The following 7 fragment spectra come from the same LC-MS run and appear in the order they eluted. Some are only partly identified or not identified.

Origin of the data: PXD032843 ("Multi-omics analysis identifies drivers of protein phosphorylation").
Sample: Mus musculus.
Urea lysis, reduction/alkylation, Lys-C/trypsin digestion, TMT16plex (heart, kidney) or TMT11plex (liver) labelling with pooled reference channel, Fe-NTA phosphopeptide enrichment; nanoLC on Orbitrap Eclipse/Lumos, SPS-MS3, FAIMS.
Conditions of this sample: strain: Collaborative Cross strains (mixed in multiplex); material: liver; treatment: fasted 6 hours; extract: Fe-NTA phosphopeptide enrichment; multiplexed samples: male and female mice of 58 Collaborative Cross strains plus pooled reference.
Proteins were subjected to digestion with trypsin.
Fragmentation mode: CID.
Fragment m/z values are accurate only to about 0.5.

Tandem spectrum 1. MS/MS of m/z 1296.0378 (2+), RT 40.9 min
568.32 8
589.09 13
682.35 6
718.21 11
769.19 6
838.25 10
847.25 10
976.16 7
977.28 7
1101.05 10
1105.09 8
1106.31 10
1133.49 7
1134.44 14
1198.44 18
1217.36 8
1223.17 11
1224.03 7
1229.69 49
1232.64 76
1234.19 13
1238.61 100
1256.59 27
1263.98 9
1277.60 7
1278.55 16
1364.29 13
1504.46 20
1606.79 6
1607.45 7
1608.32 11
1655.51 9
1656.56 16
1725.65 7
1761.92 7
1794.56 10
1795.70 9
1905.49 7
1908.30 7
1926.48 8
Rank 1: (tmt)-AGPLGGSS(ph)YEEEEEEEGGGGGER (fair); alternatively (tmt)-AGPLGGS(ph)SYEEEEEEEGGGGGER (speculative)
Source protein: Nectin-1 (Nectin1, Q9JKF6)
Fragment annotation for the leading candidate: b(4) (568.32); y(7) (589.09); b(6) (682.35); y(8) (718.21); b(7) (769.19); b(8)-98 (838.25); y(9) (847.25); y(10) (976.16); y(11) (1105.09); y(12)-17 (1217.36); y(12) (1234.19); y(15) (1655.51)

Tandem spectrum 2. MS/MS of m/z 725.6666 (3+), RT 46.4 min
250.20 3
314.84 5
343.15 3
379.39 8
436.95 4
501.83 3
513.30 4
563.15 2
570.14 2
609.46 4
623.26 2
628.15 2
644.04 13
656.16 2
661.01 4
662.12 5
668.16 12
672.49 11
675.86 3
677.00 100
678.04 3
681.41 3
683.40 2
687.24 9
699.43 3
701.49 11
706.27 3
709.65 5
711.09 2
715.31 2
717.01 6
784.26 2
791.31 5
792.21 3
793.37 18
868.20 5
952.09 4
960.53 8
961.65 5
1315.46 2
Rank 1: (tmt)-GLLYDS(ph)SEEDEERPAR (fair); alternatively (tmt)-GLLYDSS(ph)EEDEERPAR (speculative)
Source protein: DNA replication licensing factor MCM2 (Mcm2, P97310)
Fragment annotation for the leading candidate: y(4)(2+) (250.20); y(5)(2+) (314.84); y(3) (343.15); y(6)(2+) (379.39); y(7)(2+) (436.95); b(3) (513.30); y(10)(2+) (609.46); b(10)-98(2+) (661.01); b(5) (791.31); b(5) M+1 (792.21); b(13)-98(2+) (868.20); b(15)-98(2+) (952.09)

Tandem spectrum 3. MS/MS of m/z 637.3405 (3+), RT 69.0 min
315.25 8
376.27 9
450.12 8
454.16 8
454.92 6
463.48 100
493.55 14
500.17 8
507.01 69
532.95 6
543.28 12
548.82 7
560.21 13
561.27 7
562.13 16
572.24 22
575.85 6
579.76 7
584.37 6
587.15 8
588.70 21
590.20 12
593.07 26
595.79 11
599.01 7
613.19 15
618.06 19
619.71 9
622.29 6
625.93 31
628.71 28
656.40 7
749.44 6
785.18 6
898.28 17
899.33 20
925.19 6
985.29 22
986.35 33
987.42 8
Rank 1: (tmt)-LAGNEALSPTS(ph)PSK(tmt) (fair); alternatively (tmt)-LAGNEALSPTSPS(ph)K(tmt) (speculative)
Source protein: Proline and serine-rich protein 2 (Proser2, Q8C5R2)
Fragment annotation for the leading candidate: y(1) (376.27); b(7)(2+) (450.12); y(2) or y(6)(2+) (463.48); b(8)(2+) (493.55); y(7)(2+) (507.01); y(3)-17 (543.28); y(3) (560.21); y(9)(2+) (599.01); b(6) (785.18); b(7) (898.28); y(6) (925.19); b(8) (985.29)

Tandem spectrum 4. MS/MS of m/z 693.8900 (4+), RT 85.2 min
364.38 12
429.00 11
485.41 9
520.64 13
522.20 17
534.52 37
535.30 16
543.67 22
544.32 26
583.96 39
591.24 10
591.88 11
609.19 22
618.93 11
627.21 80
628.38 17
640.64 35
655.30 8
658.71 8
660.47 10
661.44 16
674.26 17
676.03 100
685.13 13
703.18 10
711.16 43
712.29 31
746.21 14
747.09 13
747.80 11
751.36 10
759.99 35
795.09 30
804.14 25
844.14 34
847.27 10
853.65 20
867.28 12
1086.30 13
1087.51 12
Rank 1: (tmt)-AK(tmt)S(ph)ELVLAPAPAPAATHSPLHR (firm)
Mods: a TMT 6/10/11-plex tag on the N-terminus, a TMT 6/10/11-plex tag on K2 and phosphorylation on S3 | Source protein: Sphingosine kinase 2 (Sphk2, Q9JIA7)
Fragment annotation: b(3)-98(2+) (364.38); b(5)-98(2+) (485.41); y(4) (522.20); b(5)(2+) or b(6)-98(2+) (534.52); y(10)(2+) (543.67); b(6)(2+) (583.96); y(5)-18 or b(7)-98(2+) (591.24); y(5) (609.19); b(7)(2+) (640.64); b(8)(2+) (676.03); y(6) (746.21); y(15)(2+) (747.80); b(10)(2+) (759.99); b(12)-98(2+) or y(16)-18(2+) (795.09); y(16)(2+) (804.14); b(12)(2+) (844.14); y(7) (847.27); y(17)(2+) (853.65); y(10) (1086.30)

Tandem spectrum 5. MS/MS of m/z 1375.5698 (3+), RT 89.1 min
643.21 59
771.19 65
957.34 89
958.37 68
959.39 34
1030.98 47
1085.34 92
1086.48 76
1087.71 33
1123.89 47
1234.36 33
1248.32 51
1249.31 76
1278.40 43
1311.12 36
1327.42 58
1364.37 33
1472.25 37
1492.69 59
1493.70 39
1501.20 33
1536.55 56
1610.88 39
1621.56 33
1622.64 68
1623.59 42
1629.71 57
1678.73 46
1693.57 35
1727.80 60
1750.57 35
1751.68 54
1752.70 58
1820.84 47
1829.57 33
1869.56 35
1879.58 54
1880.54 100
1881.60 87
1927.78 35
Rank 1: (tmt)-IQQFDDEEEEEEEGQGSAES(ph)DGEYGAWQGSQPVR (tentative); alternatively (tmt)-IQQFDDEEEEEEEGQGS(ph)AESDGEYGAWQGSQPVR (tentative)
Source protein: Serine/threonine-protein phosphatase 6 regulatory subunit 1 (Ppp6r1, Q7TSI3)
Fragment annotation for the leading candidate: y(6) (643.21); y(7) (771.19); y(8) (957.34); y(8) M+1 (958.37); y(19)(2+) (1030.98); y(10) (1085.34); y(10) M+1 (1086.48); y(21)(2+) (1123.89); b(8) (1234.36); y(11) (1248.32); b(11) (1621.56); b(12) (1750.57); b(13) (1879.58)

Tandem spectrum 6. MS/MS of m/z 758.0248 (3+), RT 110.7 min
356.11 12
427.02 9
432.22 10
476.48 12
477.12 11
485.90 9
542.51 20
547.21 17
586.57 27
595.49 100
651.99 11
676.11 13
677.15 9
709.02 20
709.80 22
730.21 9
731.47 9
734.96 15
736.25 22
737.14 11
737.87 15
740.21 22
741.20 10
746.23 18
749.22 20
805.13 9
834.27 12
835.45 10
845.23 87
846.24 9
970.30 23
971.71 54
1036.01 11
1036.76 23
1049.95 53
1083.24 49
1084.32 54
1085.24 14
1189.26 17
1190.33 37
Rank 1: (tmt)-T(ph)PEVSFLPEEASEDTGVR (fair); alternatively (tmt)-TPEVS(ph)FLPEEASEDTGVR (speculative)
Source protein: Splicing factor, arginine/serine-rich 19 (Scaf1, Q5U4C3)
Fragment annotation for the leading candidate: y(4) (432.22); y(5) (547.21); y(11)(2+) (595.49); y(12)(2+) (651.99); y(6) (676.11); b(4) (736.25); b(4) M+1 (737.14); y(7)-17 or b(11)-18(2+) (746.23); y(8) (834.27); b(6) (970.30); b(15)(2+) (971.71); b(17)(2+) (1049.95); b(7) (1083.24); y(11) (1189.26)

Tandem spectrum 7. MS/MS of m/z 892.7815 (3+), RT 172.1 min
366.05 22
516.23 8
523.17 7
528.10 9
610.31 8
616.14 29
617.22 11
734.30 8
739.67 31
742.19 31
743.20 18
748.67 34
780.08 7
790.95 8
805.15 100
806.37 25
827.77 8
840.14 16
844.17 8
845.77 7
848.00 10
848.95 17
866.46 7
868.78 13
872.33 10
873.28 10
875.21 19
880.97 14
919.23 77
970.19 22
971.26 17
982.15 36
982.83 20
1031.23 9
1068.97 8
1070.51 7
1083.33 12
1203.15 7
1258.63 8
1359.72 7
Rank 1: (tmt)-AAATFNPELITHILDGS(ph)PENTR (good)
Mods: a TMT 6/10/11-plex tag on the N-terminus and phosphorylation on S17
Fragment annotation: a(4) or b(8)(2+) (516.23); y(5) (616.14); y(5) M+1 (617.22); y(7)-98 (742.19); y(7)-98 M+1 (743.20); b(12)(2+) (748.67); b(6) or b(13)(2+) (805.15); y(7) (840.14); b(15)(2+) (919.23); y(9)-98 (970.19); y(9)-98 M+1 (971.26); b(17)-98(2+) (982.15); b(8) or b(17)(2+) (1031.23); y(19)-98(2+) (1068.97); b(18)-18(2+) (1070.51); y(10)-98 (1083.33)